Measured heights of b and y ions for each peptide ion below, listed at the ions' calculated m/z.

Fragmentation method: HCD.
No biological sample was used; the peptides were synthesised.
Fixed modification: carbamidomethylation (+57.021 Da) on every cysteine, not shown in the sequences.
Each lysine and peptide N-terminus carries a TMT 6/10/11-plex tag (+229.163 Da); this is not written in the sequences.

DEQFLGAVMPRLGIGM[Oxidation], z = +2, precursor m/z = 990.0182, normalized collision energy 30
> mass 345.197 RelativeIntensity 30 id b1
> mass 474.240 RelativeIntensity 30 id b2
> mass 602.298 RelativeIntensity 30 id b3
> mass 749.367 RelativeIntensity 30 id b4
> mass 759.418 RelativeIntensity 20 id y7
> mass 862.451 RelativeIntensity 30 id b5
> mass 878.984 RelativeIntensity 10 id b14++
> mass 890.459 RelativeIntensity 10 id y8
> mass 907.495 RelativeIntensity 20 id b15++
> mass 919.472 RelativeIntensity 10 id b6
> mass 989.527 RelativeIntensity 60 id y9
> mass 990.509 RelativeIntensity 999 id b7
> mass 1089.578 RelativeIntensity 20 id b8
> mass 1117.586 RelativeIntensity 20 id y11
> mass 1220.618 RelativeIntensity 20 id b9

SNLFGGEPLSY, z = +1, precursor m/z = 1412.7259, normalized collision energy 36
> mass 182.081 RelativeIntensity 20 id y1
> mass 269.113 RelativeIntensity 60 id y2
> mass 317.202 RelativeIntensity 240 id b1
> mass 382.197 RelativeIntensity 20 id y3
> mass 431.245 RelativeIntensity 999 id b2
> mass 479.250 RelativeIntensity 80 id y4
> mass 544.329 RelativeIntensity 929 id b3
> mass 691.398 RelativeIntensity 539 id b4
> mass 748.419 RelativeIntensity 470 id b5
> mass 805.441 RelativeIntensity 669 id b6
> mass 934.483 RelativeIntensity 609 id b7
> mass 1031.536 RelativeIntensity 130 id b8
> mass 1144.620 RelativeIntensity 50 id b9
> mass 1231.652 RelativeIntensity 20 id b10

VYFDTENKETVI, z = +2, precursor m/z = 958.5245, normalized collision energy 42
> mass 231.170 RelativeIntensity 220 id y2
> mass 329.239 RelativeIntensity 999 id b1
> mass 492.302 RelativeIntensity 430 id b2
> mass 639.370 RelativeIntensity 130 id b3
> mass 728.398 RelativeIntensity 80 id b8++
> mass 754.397 RelativeIntensity 490 id b4
> mass 792.919 RelativeIntensity 50 id b9++
> mass 818.518 RelativeIntensity 60 id y5
> mass 843.443 RelativeIntensity 50 id b10++
> mass 855.445 RelativeIntensity 70 id b5
> mass 932.561 RelativeIntensity 70 id y6
> mass 984.488 RelativeIntensity 90 id b6
> mass 1061.604 RelativeIntensity 40 id y7
> mass 1098.531 RelativeIntensity 80 id b7
> mass 1162.652 RelativeIntensity 30 id y8

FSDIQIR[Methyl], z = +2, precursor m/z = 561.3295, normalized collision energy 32
> mass 189.135 RelativeIntensity 559 id y1
> mass 302.219 RelativeIntensity 40 id y2
> mass 377.239 RelativeIntensity 140 id b1
> mass 430.277 RelativeIntensity 30 id y3
> mass 464.271 RelativeIntensity 40 id b2
> mass 543.361 RelativeIntensity 759 id y4
> mass 579.298 RelativeIntensity 999 id b3
> mass 658.388 RelativeIntensity 40 id y5
> mass 692.382 RelativeIntensity 210 id b4
> mass 745.420 RelativeIntensity 150 id y6
> mass 820.440 RelativeIntensity 430 id b5
> mass 933.524 RelativeIntensity 170 id b6

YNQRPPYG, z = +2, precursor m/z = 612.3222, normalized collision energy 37
> mass 239.103 RelativeIntensity 70 id y2
> mass 336.155 RelativeIntensity 310 id y3
> mass 393.234 RelativeIntensity 240 id b1
> mass 396.222 RelativeIntensity 190 id b4++
> mass 433.208 RelativeIntensity 999 id y4
> mass 444.748 RelativeIntensity 40 id b5++
> mass 493.274 RelativeIntensity 30 id b6++
> mass 507.276 RelativeIntensity 280 id b2
> mass 574.806 RelativeIntensity 40 id b7++
> mass 589.309 RelativeIntensity 80 id y5
> mass 635.335 RelativeIntensity 220 id b3
> mass 717.368 RelativeIntensity 80 id y6
> mass 791.436 RelativeIntensity 140 id b4
> mass 831.411 RelativeIntensity 240 id y7

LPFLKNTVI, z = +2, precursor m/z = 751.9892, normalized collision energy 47
> mass 231.170 RelativeIntensity 549 id y2
> mass 343.254 RelativeIntensity 999 id b1
> mass 440.307 RelativeIntensity 110 id b2
> mass 529.362 RelativeIntensity 20 id b5++
> mass 586.384 RelativeIntensity 60 id b6++
> mass 587.375 RelativeIntensity 180 id b3
> mass 686.442 RelativeIntensity 20 id b8++
> mass 700.460 RelativeIntensity 70 id b4
> mass 803.519 RelativeIntensity 90 id y5
> mass 916.603 RelativeIntensity 30 id y6
> mass 1063.671 RelativeIntensity 10 id y7
> mass 1160.724 RelativeIntensity 40 id y8

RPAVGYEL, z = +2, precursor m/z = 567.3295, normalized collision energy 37
> mass 132.102 RelativeIntensity 210 id y1
> mass 261.145 RelativeIntensity 60 id y2
> mass 327.218 RelativeIntensity 70 id b4++
> mass 355.729 RelativeIntensity 340 id b5++
> mass 386.271 RelativeIntensity 190 id b1
> mass 424.208 RelativeIntensity 10 id y3
> mass 437.261 RelativeIntensity 410 id b6++
> mass 501.782 RelativeIntensity 999 id b7++
> mass 554.361 RelativeIntensity 40 id b3
> mass 653.430 RelativeIntensity 50 id b4
> mass 710.451 RelativeIntensity 150 id b5
> mass 748.388 RelativeIntensity 40 id y7
> mass 873.514 RelativeIntensity 90 id b6
> mass 1002.557 RelativeIntensity 60 id b7

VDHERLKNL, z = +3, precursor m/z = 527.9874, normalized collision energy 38
> mass 291.166 RelativeIntensity 80 id b3++
> mass 329.239 RelativeIntensity 70 id b1
> mass 355.687 RelativeIntensity 40 id b4++
> mass 433.738 RelativeIntensity 80 id b5++
> mass 436.798 RelativeIntensity 140 id y5++
> mass 444.266 RelativeIntensity 799 id b2
> mass 501.319 RelativeIntensity 40 id y6++
> mass 569.848 RelativeIntensity 999 id y7++
> mass 581.324 RelativeIntensity 90 id b3
> mass 603.403 RelativeIntensity 90 id y3
> mass 627.362 RelativeIntensity 90 id y8++
> mass 710.367 RelativeIntensity 50 id b4
> mass 716.487 RelativeIntensity 100 id y4

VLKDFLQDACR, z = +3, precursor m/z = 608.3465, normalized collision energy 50
> mass 175.119 RelativeIntensity 859 id y1
> mass 329.239 RelativeIntensity 609 id b1
> mass 335.150 RelativeIntensity 150 id y2
> mass 400.294 RelativeIntensity 90 id b3++
> mass 406.187 RelativeIntensity 969 id y3
> mass 442.323 RelativeIntensity 260 id b2
> mass 457.807 RelativeIntensity 999 id b4++
> mass 521.214 RelativeIntensity 100 id y4
> mass 531.342 RelativeIntensity 140 id b5++
> mass 587.884 RelativeIntensity 30 id b6++
> mass 649.272 RelativeIntensity 70 id y5
> mass 651.913 RelativeIntensity 20 id b7++
> mass 762.356 RelativeIntensity 50 id y6
> mass 909.425 RelativeIntensity 250 id y7
> mass 914.608 RelativeIntensity 30 id b4
> mass 1024.452 RelativeIntensity 40 id y8

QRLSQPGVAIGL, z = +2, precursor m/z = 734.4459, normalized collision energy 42
> mass 132.102 RelativeIntensity 50 id y1
> mass 189.123 RelativeIntensity 100 id y2
> mass 302.207 RelativeIntensity 20 id y3
> mass 358.229 RelativeIntensity 40 id b1
> mass 470.282 RelativeIntensity 110 id b6++
> mass 472.313 RelativeIntensity 30 id y5
> mass 498.793 RelativeIntensity 999 id b7++
> mass 514.330 RelativeIntensity 50 id b2
> mass 548.327 RelativeIntensity 609 id b8++
> mass 583.846 RelativeIntensity 320 id b9++
> mass 626.387 RelativeIntensity 40 id y7
> mass 627.414 RelativeIntensity 10 id b3
> mass 640.388 RelativeIntensity 20 id b10++
> mass 668.899 RelativeIntensity 10 id b11++
> mass 714.446 RelativeIntensity 50 id b4
> mass 842.505 RelativeIntensity 100 id b5
> mass 996.579 RelativeIntensity 140 id b7
> mass 1095.647 RelativeIntensity 60 id b8
> mass 1166.684 RelativeIntensity 60 id b9

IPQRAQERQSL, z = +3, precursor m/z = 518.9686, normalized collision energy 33
> mass 132.102 RelativeIntensity 240 id y1
> mass 219.134 RelativeIntensity 300 id y2
> mass 343.254 RelativeIntensity 999 id b1
> mass 347.193 RelativeIntensity 40 id y3
> mass 362.737 RelativeIntensity 420 id b4++
> mass 398.256 RelativeIntensity 60 id b5++
> mass 416.220 RelativeIntensity 10 id y7++
> mass 440.307 RelativeIntensity 20 id b2
> mass 462.285 RelativeIntensity 180 id b6++
> mass 494.270 RelativeIntensity 50 id y8++
> mass 503.294 RelativeIntensity 240 id y4
> mass 526.806 RelativeIntensity 390 id b7++
> mass 558.299 RelativeIntensity 20 id y9++
> mass 568.366 RelativeIntensity 110 id b3
> mass 604.857 RelativeIntensity 190 id b8++
> mass 606.826 RelativeIntensity 679 id y10++
> mass 632.336 RelativeIntensity 110 id y5
> mass 760.395 RelativeIntensity 110 id y6
> mass 831.432 RelativeIntensity 170 id y7

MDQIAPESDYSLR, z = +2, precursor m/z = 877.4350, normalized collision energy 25
> mass 175.119 RelativeIntensity 250 id y1
> mass 288.203 RelativeIntensity 30 id y2
> mass 361.211 RelativeIntensity 220 id b1
> mass 375.235 RelativeIntensity 50 id y3
> mass 476.238 RelativeIntensity 779 id b2
> mass 538.298 RelativeIntensity 999 id y4
> mass 604.296 RelativeIntensity 280 id b3
> mass 653.325 RelativeIntensity 50 id y5
> mass 717.380 RelativeIntensity 480 id b4
> mass 740.357 RelativeIntensity 240 id y6
> mass 788.417 RelativeIntensity 819 id b5
> mass 966.453 RelativeIntensity 549 id y8
> mass 1014.513 RelativeIntensity 170 id b7
> mass 1037.490 RelativeIntensity 460 id y9
> mass 1150.574 RelativeIntensity 150 id y10
> mass 1216.572 RelativeIntensity 759 id b9
> mass 1278.632 RelativeIntensity 539 id y11
> mass 1379.635 RelativeIntensity 70 id b10
> mass 1393.659 RelativeIntensity 220 id y12
> mass 1466.667 RelativeIntensity 70 id b11
> mass 1579.751 RelativeIntensity 80 id b12

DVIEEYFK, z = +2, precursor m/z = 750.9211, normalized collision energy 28
> mass 345.197 RelativeIntensity 709 id b1
> mass 376.276 RelativeIntensity 430 id y1
> mass 444.266 RelativeIntensity 649 id b2
> mass 523.344 RelativeIntensity 370 id y2
> mass 557.350 RelativeIntensity 519 id b3
> mass 686.407 RelativeIntensity 959 id y3
> mass 815.435 RelativeIntensity 999 id b5
> mass 944.493 RelativeIntensity 569 id y5
> mass 978.498 RelativeIntensity 340 id b6
> mass 1057.577 RelativeIntensity 440 id y6
> mass 1125.567 RelativeIntensity 210 id b7
> mass 1156.645 RelativeIntensity 250 id y7